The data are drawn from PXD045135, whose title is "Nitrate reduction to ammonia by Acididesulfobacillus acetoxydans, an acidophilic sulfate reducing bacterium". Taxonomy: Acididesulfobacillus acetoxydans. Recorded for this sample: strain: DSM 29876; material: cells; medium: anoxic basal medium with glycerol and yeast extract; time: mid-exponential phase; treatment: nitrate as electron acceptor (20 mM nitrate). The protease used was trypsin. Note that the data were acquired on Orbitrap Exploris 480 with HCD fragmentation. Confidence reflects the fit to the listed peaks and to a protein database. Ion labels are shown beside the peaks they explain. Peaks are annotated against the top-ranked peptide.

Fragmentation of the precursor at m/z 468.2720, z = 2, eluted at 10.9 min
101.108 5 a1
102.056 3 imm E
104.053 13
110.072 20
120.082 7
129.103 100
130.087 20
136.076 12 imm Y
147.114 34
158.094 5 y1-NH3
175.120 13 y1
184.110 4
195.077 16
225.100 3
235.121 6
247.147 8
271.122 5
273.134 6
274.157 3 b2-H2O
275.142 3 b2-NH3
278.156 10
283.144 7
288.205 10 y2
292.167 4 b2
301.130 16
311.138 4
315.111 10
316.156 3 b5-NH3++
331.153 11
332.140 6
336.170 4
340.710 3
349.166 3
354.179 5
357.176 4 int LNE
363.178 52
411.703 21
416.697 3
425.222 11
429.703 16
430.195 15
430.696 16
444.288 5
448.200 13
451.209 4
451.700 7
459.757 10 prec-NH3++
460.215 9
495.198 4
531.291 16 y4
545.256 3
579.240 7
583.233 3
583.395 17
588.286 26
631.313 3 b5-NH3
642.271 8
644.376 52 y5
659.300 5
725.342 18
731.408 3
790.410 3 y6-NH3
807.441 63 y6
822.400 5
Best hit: KYLNELR [almost certain]
Mods: none | Elemental formula: C42H70N12O12 | Monoisotopic mass: 934.5236 Da | Precursor mass error: +6.2 ppm | Explained intensity: 26% | From protein: Transcriptional regulator, AbrB (DEACI_2905, A0A8S0XCE1) | Protein positions: 49-55 | Organism: Acididesulfobacillus acetoxydans | Order not fixed by the main ion series: N4-E5
Another precursor seems to contribute: NPHYFMK (2+), giving 147.114 [y1] | 278.156 [y2] | 349.166 [b3] | 425.222 [y3] | 588.286 [y4] | 659.300 [b5] | 822.400 [y6]